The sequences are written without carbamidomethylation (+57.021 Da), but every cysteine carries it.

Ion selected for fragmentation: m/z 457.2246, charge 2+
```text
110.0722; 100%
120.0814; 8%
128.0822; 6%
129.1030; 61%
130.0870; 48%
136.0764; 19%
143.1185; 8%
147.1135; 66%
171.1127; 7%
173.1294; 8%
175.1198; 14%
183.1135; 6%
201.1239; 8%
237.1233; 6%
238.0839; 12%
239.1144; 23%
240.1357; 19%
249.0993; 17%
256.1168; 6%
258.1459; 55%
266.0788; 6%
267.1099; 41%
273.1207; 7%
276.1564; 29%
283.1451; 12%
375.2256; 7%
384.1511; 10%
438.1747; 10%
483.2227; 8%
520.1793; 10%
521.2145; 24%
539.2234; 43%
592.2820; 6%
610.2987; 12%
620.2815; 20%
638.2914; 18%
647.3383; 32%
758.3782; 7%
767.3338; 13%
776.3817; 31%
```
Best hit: KEENHEK, probability 0.40; alternatively HGNEDTIK, probability 0.05
Explained peaks (best match):
y1	147.1135
y2	276.1564
b2	258.1459
b5	638.2914
b6	767.3338
y1-H2O	129.1030
y1-NH3	130.0870
b2-H2O	240.1357
b4-H2O	483.2227
b5-H2O	620.2815
a5	610.2987
int. HE-CO	239.1144
int. HE-H2O	249.0993
int. HE	267.1099
immonium H	110.0722

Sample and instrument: The sample was prepared from Homo sapiens. Protease: trypsin. Instrument = Q Exactive; fragmentation = HCD.